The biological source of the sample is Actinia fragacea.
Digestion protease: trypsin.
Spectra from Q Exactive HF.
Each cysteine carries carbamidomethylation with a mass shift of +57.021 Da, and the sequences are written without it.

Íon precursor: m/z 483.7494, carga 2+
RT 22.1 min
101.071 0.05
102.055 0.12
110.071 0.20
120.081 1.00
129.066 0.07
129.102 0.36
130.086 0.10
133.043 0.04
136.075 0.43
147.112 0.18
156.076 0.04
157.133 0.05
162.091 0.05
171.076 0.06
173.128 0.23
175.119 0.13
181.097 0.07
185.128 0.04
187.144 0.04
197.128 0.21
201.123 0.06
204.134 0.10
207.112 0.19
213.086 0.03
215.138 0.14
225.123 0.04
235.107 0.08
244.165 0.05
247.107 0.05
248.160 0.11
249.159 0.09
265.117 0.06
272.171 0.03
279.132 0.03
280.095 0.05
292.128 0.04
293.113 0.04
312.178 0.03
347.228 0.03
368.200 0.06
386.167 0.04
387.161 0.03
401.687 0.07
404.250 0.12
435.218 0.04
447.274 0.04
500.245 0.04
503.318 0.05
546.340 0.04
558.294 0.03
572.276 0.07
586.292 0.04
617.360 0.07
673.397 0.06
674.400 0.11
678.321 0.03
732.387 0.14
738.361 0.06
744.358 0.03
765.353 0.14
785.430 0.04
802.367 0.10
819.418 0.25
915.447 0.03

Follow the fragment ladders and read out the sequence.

Precursor record: m/z 483.7494 | charge 2+ | neutral mass 965.484 Da.

y ladder as read from the C-terminus, with water plus a proton (19.018) as the base:
y1 147.112: +128.094 = K
y2 248.160: +101.048 = T
y3 347.228: +99.068 = V
y4 404.250: +57.022 = G
y5 503.318: +99.068 = V
y6 617.360: +114.042 = N
y7 732.387: +115.027 = D
y8 819.418: +87.031 = S
What is left from the last y ion to MH+: 147.07 = F

So the match is FSDNVGVTK, and its mass works out to 965.482 Da.

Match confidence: very strong
Matched peaks:
ion	m/z
immonium F	120.081
y1-H2O	129.102
y8	819.418
a2	207.112
y1	147.112
y7	732.387
y4	404.250
y2	248.160
b8-H2O	802.367
y1-NH3	130.086
b2	235.107
y6	617.360
y5	503.318
int. DNVG	386.167
y3	347.228